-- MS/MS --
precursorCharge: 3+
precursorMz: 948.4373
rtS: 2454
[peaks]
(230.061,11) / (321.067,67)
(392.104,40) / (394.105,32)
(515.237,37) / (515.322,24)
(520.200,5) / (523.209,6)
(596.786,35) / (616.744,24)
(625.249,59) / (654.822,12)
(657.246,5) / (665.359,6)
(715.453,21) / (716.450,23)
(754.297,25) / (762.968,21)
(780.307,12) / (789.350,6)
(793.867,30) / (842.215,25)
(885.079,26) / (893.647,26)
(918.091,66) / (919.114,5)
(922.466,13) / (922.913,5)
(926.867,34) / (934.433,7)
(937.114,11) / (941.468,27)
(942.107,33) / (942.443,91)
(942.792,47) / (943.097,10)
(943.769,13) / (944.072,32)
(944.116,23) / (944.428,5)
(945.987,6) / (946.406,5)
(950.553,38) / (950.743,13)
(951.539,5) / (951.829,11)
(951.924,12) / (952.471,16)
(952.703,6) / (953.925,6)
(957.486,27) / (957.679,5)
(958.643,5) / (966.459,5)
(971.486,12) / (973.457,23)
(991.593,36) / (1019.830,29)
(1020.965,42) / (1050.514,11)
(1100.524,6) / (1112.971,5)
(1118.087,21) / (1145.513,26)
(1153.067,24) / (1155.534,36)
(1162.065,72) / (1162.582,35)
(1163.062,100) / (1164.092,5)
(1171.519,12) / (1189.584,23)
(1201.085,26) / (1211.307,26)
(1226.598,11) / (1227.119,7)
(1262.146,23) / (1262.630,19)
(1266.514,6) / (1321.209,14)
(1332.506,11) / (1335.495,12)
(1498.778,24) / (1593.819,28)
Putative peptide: C[Carbamidomethyl]C[Carbamidomethyl]AKPESERMPC[Carbamidomethyl]TEDYLSLILNR as its M+1 isotope
Assignment confidence: speculative
Observed mass: 2842.290 Da (M+1 peak)
Marked peaks: y4+ = 515.322; y6+ = 715.453; y8+ = 991.593; y13+ = 1593.819; y19++ = 1162.065; b2+ = 321.067; b3+ = 392.104; b4+ = 520.200; b10++ = 625.249; y19-H2O++ = 1153.067; b10-NH3++ = 616.744; precursor-H2O+++ = 942.107; precursor-NH3+++ = 942.443

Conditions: Sample organism: Ovis aries. The protease here was trypsin. Acquisition was done on timsTOF Pro.